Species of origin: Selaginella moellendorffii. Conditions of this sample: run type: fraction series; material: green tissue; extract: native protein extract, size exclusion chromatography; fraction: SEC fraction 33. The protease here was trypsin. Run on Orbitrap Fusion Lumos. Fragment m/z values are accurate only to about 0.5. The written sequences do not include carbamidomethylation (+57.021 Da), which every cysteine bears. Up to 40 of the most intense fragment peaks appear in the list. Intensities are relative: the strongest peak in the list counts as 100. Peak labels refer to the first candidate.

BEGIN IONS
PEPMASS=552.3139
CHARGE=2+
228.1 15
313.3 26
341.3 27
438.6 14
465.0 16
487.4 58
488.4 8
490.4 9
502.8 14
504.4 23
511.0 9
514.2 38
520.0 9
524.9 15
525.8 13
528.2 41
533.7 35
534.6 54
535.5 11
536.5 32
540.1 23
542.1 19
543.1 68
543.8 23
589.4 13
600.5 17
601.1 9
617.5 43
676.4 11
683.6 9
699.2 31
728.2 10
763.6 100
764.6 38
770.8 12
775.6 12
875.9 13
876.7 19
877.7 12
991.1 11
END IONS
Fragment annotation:
m/z 487.4: y(4)
m/z 600.5: y(5)
m/z 763.6: y(6)
m/z 876.7: y(7)
m/z 228.1: b(3)
m/z 341.3: b(4)
m/z 504.4: b(5)
m/z 617.5: b(6)
m/z 313.3: a(4)
m/z 543.1: precursor-H2O^2+
m/z 488.4: y(4) isotope
m/z 764.6: y(6) isotope
m/z 877.7: y(7) isotope
Top hit: IGGIYLPNTR - 90%
Mods: none
Calculated mass: 1102.6135 Da
Error: -0.2 ppm
Backbone bonds with an ion: 4 of 9
Order not fixed by the main ion series: I1-G3, P7-R10